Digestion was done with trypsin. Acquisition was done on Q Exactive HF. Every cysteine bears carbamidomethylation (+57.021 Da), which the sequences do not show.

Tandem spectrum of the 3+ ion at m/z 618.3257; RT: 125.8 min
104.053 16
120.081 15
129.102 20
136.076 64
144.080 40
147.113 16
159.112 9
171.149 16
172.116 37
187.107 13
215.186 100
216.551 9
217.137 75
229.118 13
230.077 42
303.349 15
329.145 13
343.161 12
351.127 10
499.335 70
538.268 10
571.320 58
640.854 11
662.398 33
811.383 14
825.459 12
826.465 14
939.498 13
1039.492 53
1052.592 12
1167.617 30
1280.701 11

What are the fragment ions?
147.113 y1 | 499.335 y4 | 662.398 y5 | 825.459 y6 | 939.498 y7 | 1052.592 y8 | 1167.617 y9 | 1280.701 y10 | 640.854 y10^2+ | 129.102 y1-18 | 217.137 a2 | 229.118 int(LD) | 230.077 int(DN) | 329.145 int(DNV) | 343.161 int(LDN) | 104.053 Imm-M | 136.076 Imm-Y

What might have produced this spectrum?
MLDNVIDLNYYPVRK
Certainty: 99%

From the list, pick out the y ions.
y1, y4, y5, y6, y7, y8, y9 and y10.

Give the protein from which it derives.
Ribonucleoside-diphosphate reductase (NAMH_0403, B9L868, Nautilia profundicola), residues 548 to 562.

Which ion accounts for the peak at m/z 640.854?
That peak, m/z 640.854, is y10^2+: the last 10 residues (IDLNYYPVRK), charge 2+.